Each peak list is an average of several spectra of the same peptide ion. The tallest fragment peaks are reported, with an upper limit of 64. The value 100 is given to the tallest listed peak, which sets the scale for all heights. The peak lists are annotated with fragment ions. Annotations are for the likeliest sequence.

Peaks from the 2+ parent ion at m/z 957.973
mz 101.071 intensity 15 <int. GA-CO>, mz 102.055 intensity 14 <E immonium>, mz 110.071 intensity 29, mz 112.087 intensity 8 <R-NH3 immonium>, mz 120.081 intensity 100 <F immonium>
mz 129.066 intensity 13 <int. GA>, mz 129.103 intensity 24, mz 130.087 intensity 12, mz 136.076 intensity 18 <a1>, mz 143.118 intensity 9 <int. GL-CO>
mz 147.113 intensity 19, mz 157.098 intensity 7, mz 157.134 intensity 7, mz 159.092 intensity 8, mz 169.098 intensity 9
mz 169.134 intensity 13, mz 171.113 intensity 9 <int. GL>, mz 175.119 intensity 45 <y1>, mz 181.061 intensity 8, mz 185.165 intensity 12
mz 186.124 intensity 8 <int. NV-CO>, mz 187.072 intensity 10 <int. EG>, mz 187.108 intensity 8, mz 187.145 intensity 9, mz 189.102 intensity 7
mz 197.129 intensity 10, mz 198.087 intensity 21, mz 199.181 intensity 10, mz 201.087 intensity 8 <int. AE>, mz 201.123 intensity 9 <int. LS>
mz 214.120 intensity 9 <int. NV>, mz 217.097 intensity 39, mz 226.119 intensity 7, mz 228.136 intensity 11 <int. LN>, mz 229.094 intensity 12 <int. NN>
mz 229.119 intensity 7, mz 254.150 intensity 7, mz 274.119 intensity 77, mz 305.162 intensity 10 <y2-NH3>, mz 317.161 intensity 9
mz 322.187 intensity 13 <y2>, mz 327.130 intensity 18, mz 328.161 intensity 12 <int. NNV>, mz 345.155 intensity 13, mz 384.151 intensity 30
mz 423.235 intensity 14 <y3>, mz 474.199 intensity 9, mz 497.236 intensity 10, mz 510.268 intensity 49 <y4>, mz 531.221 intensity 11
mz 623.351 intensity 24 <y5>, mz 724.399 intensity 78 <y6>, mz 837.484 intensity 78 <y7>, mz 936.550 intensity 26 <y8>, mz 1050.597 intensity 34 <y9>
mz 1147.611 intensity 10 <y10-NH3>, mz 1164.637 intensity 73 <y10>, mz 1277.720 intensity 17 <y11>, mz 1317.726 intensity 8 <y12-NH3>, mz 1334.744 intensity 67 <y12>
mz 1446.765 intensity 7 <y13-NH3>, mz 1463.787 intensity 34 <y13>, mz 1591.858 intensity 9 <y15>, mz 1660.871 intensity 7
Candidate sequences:
1) F[Oxidation]C[Carbamidomethyl]GAEGLNNVITLSTFR, confident
Modifications: oxidation on F1 and carbamidomethylation on C2 | Theoretical neutral mass: 1913.9305 Da | Backbone bonds with an ion: 14 of 16 | Protein match: Thiol peroxidase (tpx, P0A862) | Protein positions: 94-110 | Organism: Escherichia coli | Order not fixed by the main ion series: F1-C2, G3-A4

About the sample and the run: Organism: Escherichia coli. Ions fragmented via HCD.